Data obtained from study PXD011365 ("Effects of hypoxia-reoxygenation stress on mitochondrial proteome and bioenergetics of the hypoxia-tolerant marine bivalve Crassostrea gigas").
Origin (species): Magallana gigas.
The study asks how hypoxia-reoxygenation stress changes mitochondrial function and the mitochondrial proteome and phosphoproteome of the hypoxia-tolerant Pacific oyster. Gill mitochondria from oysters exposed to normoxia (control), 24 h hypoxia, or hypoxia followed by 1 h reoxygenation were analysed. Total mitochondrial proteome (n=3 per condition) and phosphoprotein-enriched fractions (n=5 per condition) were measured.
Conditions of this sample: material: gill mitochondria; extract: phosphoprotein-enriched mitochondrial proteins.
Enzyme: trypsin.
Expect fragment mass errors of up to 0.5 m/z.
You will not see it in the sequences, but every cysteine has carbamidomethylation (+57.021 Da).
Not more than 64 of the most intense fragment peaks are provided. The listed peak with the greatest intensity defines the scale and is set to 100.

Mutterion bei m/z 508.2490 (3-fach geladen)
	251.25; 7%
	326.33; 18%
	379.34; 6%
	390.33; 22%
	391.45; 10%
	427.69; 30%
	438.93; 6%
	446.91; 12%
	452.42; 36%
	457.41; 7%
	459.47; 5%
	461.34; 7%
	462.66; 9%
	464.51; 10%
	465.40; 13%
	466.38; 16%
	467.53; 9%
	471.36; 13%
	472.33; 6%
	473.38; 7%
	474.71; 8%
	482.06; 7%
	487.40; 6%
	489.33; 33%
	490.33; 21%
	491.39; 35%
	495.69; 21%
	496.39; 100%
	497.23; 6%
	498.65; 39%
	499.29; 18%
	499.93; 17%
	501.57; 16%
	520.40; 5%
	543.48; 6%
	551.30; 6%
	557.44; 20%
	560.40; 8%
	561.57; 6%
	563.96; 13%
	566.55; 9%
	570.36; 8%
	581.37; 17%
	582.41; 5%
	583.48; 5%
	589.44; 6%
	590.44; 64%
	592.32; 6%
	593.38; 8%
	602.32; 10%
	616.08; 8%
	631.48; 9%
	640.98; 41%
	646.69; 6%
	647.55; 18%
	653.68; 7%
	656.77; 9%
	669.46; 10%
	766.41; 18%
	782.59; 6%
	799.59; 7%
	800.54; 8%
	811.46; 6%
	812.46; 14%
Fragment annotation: 326.33 = b3-H2O | 427.69 = y12+++ or b8-H2O++ | 452.42 = y9++ | 466.38 = y4 | 489.33 = b4-H2O | 563.96 = b11-H2O++ | 581.37 = y5 | 582.41 = y5 isotope | 590.44 = y11++ | 602.32 = b5-H2O | 640.98 = y12++ | 766.41 = y8
Sequence: EITYLHGGADSGFR (prob. 99%)
Monoisotopic mass: 1521.7212 Da
Error: +2.6 ppm
Share of listed intensity explained: 32%
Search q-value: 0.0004
Neutral mass: 1521.725 Da